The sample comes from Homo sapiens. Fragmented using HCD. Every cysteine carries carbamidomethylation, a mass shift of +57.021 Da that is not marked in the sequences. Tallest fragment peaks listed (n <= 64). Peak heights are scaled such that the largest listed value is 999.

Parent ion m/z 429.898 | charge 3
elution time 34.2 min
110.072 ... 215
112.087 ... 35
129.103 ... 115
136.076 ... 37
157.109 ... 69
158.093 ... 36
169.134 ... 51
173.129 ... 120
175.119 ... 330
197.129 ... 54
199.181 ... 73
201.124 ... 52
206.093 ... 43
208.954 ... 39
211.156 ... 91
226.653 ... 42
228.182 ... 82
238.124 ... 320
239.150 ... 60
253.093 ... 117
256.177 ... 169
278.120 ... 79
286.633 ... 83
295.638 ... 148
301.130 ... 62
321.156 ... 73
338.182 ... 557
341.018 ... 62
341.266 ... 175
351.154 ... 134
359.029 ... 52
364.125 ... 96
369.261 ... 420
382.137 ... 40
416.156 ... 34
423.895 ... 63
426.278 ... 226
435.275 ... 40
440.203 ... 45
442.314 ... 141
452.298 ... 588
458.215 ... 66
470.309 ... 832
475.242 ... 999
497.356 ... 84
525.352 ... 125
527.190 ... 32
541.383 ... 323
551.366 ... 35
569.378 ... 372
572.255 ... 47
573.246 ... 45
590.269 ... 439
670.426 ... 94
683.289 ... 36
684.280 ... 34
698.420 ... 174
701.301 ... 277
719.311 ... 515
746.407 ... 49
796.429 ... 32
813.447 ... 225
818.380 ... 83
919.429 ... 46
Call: RVITVEDHYR (99%)
PTMs: none
Chemical formula: C56H90N18O17
Theoretical neutral mass: 1286.6731 Da
Intensity explained: 87%
Bond coverage: 8 of 9
Precursor neutral mass: 1286.672 Da
Marked peaks: 175.119 [y_1] | 338.182 [y_2] | 475.242 [y_3] | 238.124 [y_3 2+] | 590.269 [y_4] | 295.638 [y_4 2+] | 719.311 [y_5] | 818.380 [y_6] | 919.429 [y_7] | 256.177 [b_2] | 369.261 [b_3] | 470.309 [b_4] | 569.378 [b_5] | 698.420 [b_6] | 813.447 [b_7] | 157.109 [y_1-H2O] | 158.093 [y_1-NH3] | 321.156 [y_2-NH3] | 458.215 [y_3-NH3] | 572.255 [y_4-H2O] | 573.246 [y_4-NH3] | 286.633 [y_4-H2O 2+] | 701.301 [y_5-H2O] | 351.154 [y_5-H2O 2+] | 239.150 [b_2-NH3] | 452.298 [b_4-H2O] | 226.653 [b_4-H2O 2+] | 551.366 [b_5-H2O] | 228.182 [a_2] | 341.266 [a_3] | 442.314 [a_4] | 541.383 [a_5] | 670.426 [a_6] | 423.895 [precursor-H2O 3+] | 173.129 [TV-CO internal] | 201.124 [TV internal] | 253.093 [DH internal] | 301.130 [HY internal] | 364.125 [EDH-H2O internal] | 382.137 [EDH internal] | 416.156 [DHY internal] | 110.072 [immonium H] | 112.087 [immonium R-NH3] | 136.076 [immonium Y]